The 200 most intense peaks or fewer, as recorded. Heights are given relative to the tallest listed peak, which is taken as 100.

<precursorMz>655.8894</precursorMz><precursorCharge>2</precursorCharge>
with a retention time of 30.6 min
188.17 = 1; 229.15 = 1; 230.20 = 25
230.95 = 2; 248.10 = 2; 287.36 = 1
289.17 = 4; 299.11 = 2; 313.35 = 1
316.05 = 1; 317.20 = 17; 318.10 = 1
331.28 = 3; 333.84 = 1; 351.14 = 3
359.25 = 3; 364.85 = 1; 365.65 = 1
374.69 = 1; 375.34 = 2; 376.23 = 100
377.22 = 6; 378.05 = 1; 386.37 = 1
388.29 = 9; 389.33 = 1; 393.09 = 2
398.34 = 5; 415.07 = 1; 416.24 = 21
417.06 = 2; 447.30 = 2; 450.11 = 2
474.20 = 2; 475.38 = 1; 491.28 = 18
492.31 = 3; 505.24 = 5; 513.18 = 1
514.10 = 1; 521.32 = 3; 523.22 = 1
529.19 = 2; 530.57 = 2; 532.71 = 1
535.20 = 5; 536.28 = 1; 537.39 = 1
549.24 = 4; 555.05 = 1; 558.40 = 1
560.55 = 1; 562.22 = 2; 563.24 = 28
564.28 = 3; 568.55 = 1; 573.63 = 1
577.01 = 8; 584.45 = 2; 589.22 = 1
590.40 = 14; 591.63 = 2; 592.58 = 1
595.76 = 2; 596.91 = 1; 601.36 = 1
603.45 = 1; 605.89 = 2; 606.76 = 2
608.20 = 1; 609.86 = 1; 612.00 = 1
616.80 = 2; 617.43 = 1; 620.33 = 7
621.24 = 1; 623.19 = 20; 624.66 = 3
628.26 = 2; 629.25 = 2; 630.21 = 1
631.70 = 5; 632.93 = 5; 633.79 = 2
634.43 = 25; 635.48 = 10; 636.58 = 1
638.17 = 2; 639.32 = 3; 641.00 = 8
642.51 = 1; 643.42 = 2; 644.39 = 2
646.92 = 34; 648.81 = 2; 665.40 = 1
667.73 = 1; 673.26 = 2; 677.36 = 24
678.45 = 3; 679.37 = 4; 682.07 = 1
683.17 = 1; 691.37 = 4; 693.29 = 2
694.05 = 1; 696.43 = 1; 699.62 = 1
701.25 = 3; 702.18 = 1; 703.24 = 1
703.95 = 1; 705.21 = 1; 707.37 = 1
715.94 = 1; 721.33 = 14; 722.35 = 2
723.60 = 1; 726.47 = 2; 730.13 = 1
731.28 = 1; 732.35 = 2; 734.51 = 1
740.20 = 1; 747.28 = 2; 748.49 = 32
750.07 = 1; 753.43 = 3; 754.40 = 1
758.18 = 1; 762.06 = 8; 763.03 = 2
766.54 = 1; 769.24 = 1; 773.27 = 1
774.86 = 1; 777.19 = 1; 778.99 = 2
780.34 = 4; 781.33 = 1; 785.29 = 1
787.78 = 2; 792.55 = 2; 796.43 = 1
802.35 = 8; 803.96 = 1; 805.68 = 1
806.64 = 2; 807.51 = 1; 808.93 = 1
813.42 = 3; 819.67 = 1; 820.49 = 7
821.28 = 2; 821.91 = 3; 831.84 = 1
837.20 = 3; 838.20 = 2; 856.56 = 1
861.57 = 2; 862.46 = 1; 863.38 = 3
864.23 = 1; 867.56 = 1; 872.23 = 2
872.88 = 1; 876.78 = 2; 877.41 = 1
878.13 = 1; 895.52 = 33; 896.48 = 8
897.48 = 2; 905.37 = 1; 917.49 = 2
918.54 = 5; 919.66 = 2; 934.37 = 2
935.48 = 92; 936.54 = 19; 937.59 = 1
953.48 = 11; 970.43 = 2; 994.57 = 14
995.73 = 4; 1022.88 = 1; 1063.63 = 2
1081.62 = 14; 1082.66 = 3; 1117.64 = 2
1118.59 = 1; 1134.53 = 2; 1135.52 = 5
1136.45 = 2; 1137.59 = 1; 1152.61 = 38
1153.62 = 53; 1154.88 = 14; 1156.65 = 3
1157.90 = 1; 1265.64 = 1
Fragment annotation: [(376.23, "y1"), (491.28, "y2"), (590.40, "y3"), (677.36, "y4"), (748.49, "y5"), (895.52, "y6"), (994.57, "y7"), (317.20, "b1"), (416.24, "b2"), (563.24, "b3"), (634.43, "b4"), (721.33, "b5"), (820.49, "b6"), (935.48, "b7"), (359.25, "y1-NH3"), (398.34, "b2-H2O"), (802.35, "b6-H2O"), (289.17, "a1"), (388.29, "a2"), (646.92, "precursor-H2O²⁺"), (377.22, "y1 isotope"), (417.06, "b2 isotope"), (492.31, "y2 isotope"), (564.28, "b3 isotope"), (635.48, "b4 isotope"), (678.45, "y4 isotope"), (722.35, "b5 isotope"), (896.48, "y6 isotope"), (936.54, "b7 isotope"), (995.73, "y7 isotope")]
Leading candidate: [TMT6plex]-SVFASVDK[TMT6plex]
Confidence: 99%
Mass error: -0.4 ppm; Share of listed intensity explained: 54%; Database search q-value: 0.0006; Protein: Protein CLEC16A (CLEC16A, Q2KHT3); Observed mass: 1309.764 Da; Order taken from the database: none

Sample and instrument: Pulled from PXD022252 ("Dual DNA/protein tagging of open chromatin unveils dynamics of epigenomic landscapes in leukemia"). The analysed material came from Homo sapiens. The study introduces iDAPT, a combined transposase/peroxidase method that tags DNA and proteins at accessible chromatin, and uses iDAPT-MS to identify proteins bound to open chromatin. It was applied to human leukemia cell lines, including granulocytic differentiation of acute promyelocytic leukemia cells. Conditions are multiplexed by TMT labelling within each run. Conditions of this sample: material: nuclear lysate; extract: streptavidin enrichment of biotin-tagged chromatin proteins. Protein digestion was performed with trypsin. MS/MS on LTQ Orbitrap, fragmentation by CID. Fragment m/z values are accurate only to about 0.5.